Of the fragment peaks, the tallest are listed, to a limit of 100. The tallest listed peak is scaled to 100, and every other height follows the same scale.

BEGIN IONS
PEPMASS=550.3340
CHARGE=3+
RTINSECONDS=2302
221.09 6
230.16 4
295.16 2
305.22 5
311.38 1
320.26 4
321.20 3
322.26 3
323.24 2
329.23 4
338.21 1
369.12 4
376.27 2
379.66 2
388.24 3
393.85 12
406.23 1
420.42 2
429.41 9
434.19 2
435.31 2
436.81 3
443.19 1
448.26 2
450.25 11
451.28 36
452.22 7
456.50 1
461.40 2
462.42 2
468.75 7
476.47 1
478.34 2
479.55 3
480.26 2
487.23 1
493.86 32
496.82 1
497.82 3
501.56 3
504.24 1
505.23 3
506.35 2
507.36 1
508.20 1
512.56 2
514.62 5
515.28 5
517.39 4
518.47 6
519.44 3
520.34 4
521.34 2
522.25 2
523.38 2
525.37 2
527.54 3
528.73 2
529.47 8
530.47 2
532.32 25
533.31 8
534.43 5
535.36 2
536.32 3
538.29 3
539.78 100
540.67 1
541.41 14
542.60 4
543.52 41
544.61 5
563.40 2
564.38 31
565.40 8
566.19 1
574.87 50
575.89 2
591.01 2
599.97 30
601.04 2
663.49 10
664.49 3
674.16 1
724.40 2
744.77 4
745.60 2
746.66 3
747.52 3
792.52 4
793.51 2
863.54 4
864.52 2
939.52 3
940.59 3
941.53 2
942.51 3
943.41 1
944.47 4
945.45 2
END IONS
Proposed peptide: K[TMTpro]SHEAEVLK[TMTpro]
Probability: 0.75
Lower-ranked matches: [TMTpro]-KSHEAEVLK[TMTpro] - 0.20
Positional isomers that this scan does not fully resolve.
Organism: Homo sapiens
Measured neutral mass: 1647.980 Da
Fragment assignments under the best match:
m/z 451.28: y1
m/z 564.38: y2
m/z 663.49: y3
m/z 792.52: y4
m/z 863.54: y5
m/z 520.34: b2
m/z 393.85: b4^2+
m/z 429.41: b5^2+
m/z 493.86: b6^2+
m/z 543.52: b7^2+
m/z 599.97: b8^2+ or y8-H2O^2+
m/z 452.22: y1 isotope
m/z 521.34: b2 isotope
m/z 664.49: y3 isotope
m/z 793.51: y4 isotope
m/z 864.52: y5 isotope

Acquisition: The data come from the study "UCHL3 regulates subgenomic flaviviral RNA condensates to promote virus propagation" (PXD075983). Origin (species): Homo sapiens. Recorded for this sample: strain: HEK293; material: streptavidin pulldown of cell lysate; extract: biotinylated proteins (BASU proximity labelling, streptavidin enrichment); mixed conditions: ZIKV sfRNA-BoxB or control RNA motif, Zika virus or mock infection. Proteolytic enzyme: trypsin. The peptide ions were fragmented by CID; the mass spectrometer was Q Exactive HF. Low-resolution MS/MS; allow 0.5 m/z on fragment masses.